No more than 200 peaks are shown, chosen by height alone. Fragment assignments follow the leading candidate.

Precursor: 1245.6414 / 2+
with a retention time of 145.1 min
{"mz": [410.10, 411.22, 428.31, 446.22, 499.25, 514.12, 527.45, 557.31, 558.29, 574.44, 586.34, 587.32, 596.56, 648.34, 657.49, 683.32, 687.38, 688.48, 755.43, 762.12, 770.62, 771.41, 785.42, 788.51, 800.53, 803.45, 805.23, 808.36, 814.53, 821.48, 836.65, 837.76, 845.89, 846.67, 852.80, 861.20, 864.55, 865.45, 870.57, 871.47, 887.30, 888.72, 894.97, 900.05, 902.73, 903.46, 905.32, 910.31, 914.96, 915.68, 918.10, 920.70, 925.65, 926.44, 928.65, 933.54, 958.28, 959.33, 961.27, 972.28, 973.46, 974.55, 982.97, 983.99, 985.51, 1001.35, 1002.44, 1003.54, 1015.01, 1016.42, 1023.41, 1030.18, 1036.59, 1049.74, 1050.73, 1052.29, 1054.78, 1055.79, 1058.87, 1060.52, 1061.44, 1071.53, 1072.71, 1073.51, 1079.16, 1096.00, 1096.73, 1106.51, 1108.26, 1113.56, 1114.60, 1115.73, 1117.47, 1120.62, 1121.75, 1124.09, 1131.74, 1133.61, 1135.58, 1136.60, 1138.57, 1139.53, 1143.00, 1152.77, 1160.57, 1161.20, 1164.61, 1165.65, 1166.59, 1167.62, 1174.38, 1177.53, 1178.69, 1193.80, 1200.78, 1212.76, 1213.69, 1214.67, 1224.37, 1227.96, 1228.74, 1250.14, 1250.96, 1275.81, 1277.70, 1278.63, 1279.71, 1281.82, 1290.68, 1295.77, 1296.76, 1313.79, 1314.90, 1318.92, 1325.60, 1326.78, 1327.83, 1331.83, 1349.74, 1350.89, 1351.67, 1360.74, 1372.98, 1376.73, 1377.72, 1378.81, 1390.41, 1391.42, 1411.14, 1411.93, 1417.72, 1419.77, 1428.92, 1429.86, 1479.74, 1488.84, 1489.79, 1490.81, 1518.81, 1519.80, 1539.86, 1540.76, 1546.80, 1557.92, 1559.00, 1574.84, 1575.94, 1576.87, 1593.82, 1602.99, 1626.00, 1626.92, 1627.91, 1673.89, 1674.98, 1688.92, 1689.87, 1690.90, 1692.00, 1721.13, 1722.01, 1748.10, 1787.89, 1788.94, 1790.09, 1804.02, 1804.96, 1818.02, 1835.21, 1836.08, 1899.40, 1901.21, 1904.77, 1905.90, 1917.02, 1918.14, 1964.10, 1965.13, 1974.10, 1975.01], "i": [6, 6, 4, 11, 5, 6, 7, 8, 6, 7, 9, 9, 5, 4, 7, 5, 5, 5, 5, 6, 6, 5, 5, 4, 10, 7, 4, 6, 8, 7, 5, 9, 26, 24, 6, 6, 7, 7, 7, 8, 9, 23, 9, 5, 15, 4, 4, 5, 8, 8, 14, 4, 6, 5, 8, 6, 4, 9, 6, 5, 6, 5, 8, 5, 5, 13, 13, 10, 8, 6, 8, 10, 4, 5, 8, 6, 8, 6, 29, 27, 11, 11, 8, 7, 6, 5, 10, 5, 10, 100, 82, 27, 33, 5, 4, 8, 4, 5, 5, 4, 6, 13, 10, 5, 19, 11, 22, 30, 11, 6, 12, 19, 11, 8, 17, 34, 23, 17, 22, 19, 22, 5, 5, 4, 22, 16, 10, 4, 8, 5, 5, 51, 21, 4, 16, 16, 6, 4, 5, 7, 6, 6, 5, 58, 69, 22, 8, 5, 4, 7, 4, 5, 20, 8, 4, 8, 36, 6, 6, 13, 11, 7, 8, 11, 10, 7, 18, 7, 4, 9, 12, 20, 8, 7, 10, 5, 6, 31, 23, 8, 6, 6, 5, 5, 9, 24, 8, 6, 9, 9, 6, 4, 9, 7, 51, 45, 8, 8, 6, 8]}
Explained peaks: 446.22 y4, 527.45 b5, 557.31 y5-NH3, 574.44 y5, 687.38 y6, 800.53 y7, 902.73 b15²⁺, 918.10 y15²⁺, 933.54 b8, 1060.52 y18²⁺, 1071.53 y9, 1072.71 y9 iso1, 1117.47 y19²⁺, 1160.57 b10-NH3 or y20²⁺, 1177.53 b10, 1178.69 b10 iso1, 1200.78 y10, 1290.68 b11, 1295.77 y11-H2O, 1296.76 y11-NH3, 1313.79 y11, 1314.90 y11 iso1, 1419.77 b12, 1428.92 y12, 1429.86 y12 iso1, 1539.86 y13-H2O, 1557.92 y13, 1559.00 y13 iso1, 1575.94 b13, 1576.87 b13 iso1, 1673.89 b14-NH3, 1690.90 b14, 1692.00 b14 iso1, 1804.02 b15, 1804.96 b15 iso1, 1835.21 y15, 1836.08 y15 iso1, 1917.02 b16, 1918.14 b16 iso1, 1964.10 y16, 1965.13 y16 iso1
Sequence: (cam)-LSLGVENYEDIERDIIQALDK
Confidence in the match: 75%
Observed mass: 2489.268 Da

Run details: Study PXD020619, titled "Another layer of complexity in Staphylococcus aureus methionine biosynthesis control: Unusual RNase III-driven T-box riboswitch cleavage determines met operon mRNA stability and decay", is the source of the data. Sample source (organism): Staphylococcus aureus subsp. aureus str. Newman. The protein sample was treated with trypsin for digestion. Ions fragmented via CID. Fragment masses are of low resolution, good to about 0.5 m/z.